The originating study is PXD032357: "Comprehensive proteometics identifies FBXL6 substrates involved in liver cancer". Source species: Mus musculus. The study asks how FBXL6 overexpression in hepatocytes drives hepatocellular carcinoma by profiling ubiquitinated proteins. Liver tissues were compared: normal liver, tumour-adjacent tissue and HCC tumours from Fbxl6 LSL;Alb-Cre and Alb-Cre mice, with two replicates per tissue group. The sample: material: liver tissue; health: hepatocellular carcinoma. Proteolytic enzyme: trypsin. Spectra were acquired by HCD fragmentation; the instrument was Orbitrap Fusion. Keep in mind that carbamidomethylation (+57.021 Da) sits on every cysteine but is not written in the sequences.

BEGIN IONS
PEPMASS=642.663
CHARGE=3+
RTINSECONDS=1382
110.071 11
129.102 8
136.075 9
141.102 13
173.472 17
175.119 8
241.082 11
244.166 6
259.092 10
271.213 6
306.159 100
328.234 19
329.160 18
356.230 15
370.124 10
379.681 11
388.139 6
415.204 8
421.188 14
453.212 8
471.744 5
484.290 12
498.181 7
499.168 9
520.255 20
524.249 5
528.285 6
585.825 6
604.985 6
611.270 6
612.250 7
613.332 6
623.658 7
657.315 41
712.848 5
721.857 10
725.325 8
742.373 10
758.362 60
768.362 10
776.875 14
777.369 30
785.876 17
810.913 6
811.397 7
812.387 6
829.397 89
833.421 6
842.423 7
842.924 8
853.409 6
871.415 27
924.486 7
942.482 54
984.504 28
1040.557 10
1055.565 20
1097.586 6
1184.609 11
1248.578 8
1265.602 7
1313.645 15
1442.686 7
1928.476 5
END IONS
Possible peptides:
* K[+114.0429]LQEEELLATHVDMR	very strong
Modifications: a diglycine remnant of ubiquitin on K1
Formula: C81H136N24O28S
Calculated monoisotopic mass: 1924.9677 Da
Explained intensity: 80%
Protein match: Coiled-coil domain-containing protein 50 (Ccdc50, Q810U5)
Residues: 181-195
Organism: Mus musculus
Precursor neutral mass: 1924.967 Da
Annotation:
y1: 175.119
y2: 306.159
y3: 421.188
y4: 520.255
y5: 657.315
y5(2+): 329.160
y6: 758.362
y6(2+): 379.681
y7: 829.397
y7(2+): 415.204
y8: 942.482
y8(2+): 471.744
y9: 1055.565
y9(2+): 528.285
y10: 1184.609
y11: 1313.645
y12: 1442.686
y12(2+): 721.857
y13(2+): 785.876
y14(2+): 842.423
b2: 356.230
b3: 484.290
b4: 613.332
b5: 742.373
b6: 871.415
b7: 984.504
b8: 1097.586
b13(2+): 810.913
y7-18: 811.397
y12-18(2+): 712.848
y13-18(2+): 776.875
y13-17(2+): 777.369
y14-18(2+): 833.421
b6-18: 853.409
a2: 328.234
int. EE-18: 241.082
int. EE: 259.092
int. THVD: 453.212
imm. H: 110.071
y14(2+)+i: 842.924